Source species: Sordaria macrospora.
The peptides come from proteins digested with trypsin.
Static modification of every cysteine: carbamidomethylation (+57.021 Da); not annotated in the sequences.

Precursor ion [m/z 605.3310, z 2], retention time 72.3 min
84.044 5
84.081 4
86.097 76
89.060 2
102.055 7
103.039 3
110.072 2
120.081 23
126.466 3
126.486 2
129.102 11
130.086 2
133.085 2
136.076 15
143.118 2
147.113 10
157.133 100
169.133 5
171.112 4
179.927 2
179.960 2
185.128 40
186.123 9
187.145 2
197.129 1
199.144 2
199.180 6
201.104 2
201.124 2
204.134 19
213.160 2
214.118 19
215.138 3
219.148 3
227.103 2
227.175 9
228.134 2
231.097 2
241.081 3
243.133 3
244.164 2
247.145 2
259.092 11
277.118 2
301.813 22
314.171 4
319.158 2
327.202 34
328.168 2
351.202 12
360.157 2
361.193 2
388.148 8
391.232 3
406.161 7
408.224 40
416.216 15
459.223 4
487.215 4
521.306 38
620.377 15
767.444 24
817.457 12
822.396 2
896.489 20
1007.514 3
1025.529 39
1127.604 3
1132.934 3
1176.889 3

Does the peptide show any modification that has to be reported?
No, none to report.

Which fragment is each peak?
147.113 -> y1 +K, 204.134 -> y2 +G, 351.202 -> y3 +F, 408.224 -> y4 +G, 521.306 -> y5 +L, 620.377 -> y6 +V, 767.444 -> y7 +F, 896.489 -> y8 +E, 1025.529 -> y9 +E, 185.128 -> b2 +AI, 314.171 -> b3 +E, 129.102 -> y1-18, 130.086 -> y1-17, 186.123 -> y2-18, 1007.514 -> y9-18, 157.133 -> a2, 143.118 -> internal LG-28, 171.112 -> internal LG, 213.160 -> internal VL, 215.138 -> internal IE-28, 219.148 -> internal FV-28, 231.097 -> internal EE-28, 241.081 -> internal EE-18, 243.133 -> internal IE, 247.145 -> internal FV, 259.092 -> internal EE, 277.118 -> internal EF, 388.148 -> internal EEF-18, 406.161 -> internal EEF, 84.044 -> immonium E-18, 84.081 -> immonium K-17, 86.097 -> immonium L/I, 102.055 -> immonium E, 120.081 -> immonium F

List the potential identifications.
AIEEFVLGFGK, 99%

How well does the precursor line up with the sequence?
Against the calculated m/z of 605.3293, the error is +2.7 ppm.

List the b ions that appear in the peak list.
b2 and b3.

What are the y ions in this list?
y1, y2, y3, y4, y5, y6, y7, y8 and y9.